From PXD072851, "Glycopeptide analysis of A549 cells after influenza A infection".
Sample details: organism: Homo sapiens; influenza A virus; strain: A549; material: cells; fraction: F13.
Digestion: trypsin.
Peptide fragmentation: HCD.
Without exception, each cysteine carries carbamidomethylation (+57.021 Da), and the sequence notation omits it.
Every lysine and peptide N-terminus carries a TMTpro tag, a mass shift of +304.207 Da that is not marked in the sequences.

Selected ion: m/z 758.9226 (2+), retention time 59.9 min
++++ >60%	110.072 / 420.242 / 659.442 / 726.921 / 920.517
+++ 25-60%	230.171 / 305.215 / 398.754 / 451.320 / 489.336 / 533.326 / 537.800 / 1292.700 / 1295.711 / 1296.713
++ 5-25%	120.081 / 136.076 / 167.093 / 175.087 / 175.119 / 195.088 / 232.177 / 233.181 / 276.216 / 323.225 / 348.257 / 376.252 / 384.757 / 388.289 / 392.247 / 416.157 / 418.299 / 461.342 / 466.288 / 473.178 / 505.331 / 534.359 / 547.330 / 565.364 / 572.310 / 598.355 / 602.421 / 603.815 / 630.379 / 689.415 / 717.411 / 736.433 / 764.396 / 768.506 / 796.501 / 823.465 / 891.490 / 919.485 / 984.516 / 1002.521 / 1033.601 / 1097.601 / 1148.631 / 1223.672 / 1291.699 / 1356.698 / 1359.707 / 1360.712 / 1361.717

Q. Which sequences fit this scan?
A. DLPSW(ox)M(ox)K - 0.90

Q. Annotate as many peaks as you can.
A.
ion	m/z
cleaved tag	305.215
a1	392.247
b1	420.242
y1	451.320
a2	505.331
b2	533.326
y2-64	534.359
y2	598.355
b3	630.379
a4	689.415
b4	717.411
prec-64(2+)	726.921
y3-64	736.433
y4-64	823.465
a5	891.490
b5	919.485
y5-64	920.517
y5	984.516
b6-64	1002.521
y6-64	1033.601
y6	1097.601